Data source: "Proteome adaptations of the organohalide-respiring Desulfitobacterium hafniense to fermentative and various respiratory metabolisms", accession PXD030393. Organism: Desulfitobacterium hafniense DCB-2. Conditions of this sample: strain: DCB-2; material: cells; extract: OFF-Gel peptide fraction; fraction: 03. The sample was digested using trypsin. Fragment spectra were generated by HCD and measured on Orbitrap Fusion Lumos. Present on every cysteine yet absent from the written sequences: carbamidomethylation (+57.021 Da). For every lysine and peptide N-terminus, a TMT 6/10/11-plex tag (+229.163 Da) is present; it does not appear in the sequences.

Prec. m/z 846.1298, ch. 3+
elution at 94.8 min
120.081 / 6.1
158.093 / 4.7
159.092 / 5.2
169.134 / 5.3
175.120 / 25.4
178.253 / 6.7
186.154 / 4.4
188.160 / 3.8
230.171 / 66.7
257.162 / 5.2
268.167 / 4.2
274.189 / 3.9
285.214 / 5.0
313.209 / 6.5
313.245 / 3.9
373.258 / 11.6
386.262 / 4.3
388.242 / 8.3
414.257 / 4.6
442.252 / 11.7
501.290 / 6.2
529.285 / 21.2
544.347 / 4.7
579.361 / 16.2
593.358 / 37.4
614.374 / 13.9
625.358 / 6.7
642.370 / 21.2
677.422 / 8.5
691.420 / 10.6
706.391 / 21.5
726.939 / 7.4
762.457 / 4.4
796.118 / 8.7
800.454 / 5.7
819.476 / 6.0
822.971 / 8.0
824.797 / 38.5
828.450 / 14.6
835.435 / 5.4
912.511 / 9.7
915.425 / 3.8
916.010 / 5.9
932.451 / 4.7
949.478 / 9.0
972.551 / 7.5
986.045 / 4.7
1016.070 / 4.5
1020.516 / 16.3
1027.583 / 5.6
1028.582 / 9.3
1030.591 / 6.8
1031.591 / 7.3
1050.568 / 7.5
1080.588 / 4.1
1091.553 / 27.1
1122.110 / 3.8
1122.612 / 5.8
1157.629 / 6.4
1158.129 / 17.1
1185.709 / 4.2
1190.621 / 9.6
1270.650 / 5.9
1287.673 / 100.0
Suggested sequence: M(ox)ESIWKPVAANEGFEVVR
Match confidence: high
Chemical formula: C109[13C]8H184N26[15N]2O32S
Calculated monoisotopic mass: 2535.3561 Da
Precursor mass error: +4.5 ppm
Measured neutral mass: 2535.368 Da
Stretches of unproven order: I4-W5, G13-E15
Peak annotations:
m/z 120.08: imm F
m/z 158.09: y1-17
m/z 159.09: imm W
m/z 175.12: y1
m/z 230.17: cleaved tag
m/z 257.16: y2-17
m/z 268.17: int PVA
m/z 274.19: y2
m/z 373.26: y3
m/z 442.25: b2-64
m/z 529.29: b3-64
m/z 625.36: b6^2
m/z 642.37: b4-64
m/z 706.39: y6
m/z 822.97: y13^2
m/z 824.80: p-64^3
m/z 828.45: b5-64
m/z 835.44: y7
m/z 932.45: y8-17
m/z 949.48: y8
m/z 972.55: y15^2
m/z 1016.07: y16^2
m/z 1020.52: y9
m/z 1080.59: y17^2
m/z 1091.55: y10
m/z 1185.71: b6-64
m/z 1190.62: y11
m/z 1270.65: y12-17
m/z 1287.67: y12